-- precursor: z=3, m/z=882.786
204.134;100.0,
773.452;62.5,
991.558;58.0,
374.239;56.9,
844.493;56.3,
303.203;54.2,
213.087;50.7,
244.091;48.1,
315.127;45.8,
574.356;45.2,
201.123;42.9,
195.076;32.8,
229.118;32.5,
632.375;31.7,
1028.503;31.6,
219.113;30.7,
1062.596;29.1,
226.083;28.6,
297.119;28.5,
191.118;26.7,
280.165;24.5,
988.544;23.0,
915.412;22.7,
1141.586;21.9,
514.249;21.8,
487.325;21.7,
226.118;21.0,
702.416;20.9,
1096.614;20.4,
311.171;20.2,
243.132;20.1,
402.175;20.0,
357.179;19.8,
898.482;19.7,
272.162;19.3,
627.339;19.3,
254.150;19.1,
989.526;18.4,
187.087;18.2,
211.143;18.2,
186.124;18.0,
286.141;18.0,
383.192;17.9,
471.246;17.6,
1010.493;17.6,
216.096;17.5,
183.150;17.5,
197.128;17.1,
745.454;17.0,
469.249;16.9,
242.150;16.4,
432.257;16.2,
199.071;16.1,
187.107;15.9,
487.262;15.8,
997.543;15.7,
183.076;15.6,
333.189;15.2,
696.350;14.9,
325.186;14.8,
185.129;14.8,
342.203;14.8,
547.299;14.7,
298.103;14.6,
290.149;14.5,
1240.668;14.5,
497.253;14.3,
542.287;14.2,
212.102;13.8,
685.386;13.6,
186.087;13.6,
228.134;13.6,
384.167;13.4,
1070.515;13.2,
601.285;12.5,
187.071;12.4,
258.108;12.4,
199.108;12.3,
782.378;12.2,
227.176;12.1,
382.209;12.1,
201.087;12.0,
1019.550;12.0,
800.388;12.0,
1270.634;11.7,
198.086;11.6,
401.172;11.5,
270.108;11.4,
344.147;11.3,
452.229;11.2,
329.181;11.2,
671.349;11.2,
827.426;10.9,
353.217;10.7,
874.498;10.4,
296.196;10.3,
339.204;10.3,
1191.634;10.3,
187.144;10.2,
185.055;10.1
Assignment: AGWSLGDLDLIEANEAFAAQSLAVGK (0.99)
PTMs: none; Chemical formula: C118H184N30O39; Calculated mass: 2645.3337 Da; Explained intensity: 41%; Bonds covered: 16 of 25; Precursor neutral mass: 2645.336 Da
Ion assignments:
- y2-H2O, 186.12
- y2-NH3, 187.11
- y2, 204.13
- internal AVG, 228.13
- internal SLA-H2O, 254.15
- internal SLA, 272.16
- internal LGD, 286.14
- internal AFA, 290.15
- y3, 303.20
- internal QSL-H2O, 311.17
- internal QSL, 329.18
- internal LDL, 342.20
- internal DLD, 344.15
- y4, 374.24
- b4-H2O, 384.17
- b4, 402.18
- internal DLIE, 471.25
- y5, 487.33
- b5-H2O, 497.25
- y6, 574.36
- y7-NH3, 685.39
- y7, 702.42
- y8, 773.45
- b8-H2O, 782.38
- b8, 800.39
- y9, 844.49
- y10, 991.56
- b10-H2O, 1010.49
- b10, 1028.50
- y11, 1062.60
- b11, 1141.59
- y12, 1191.63
- b12, 1270.63

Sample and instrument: Peptides were produced with trypsin as the protease. The instrument was Q Exactive, and the fragmentation method was HCD.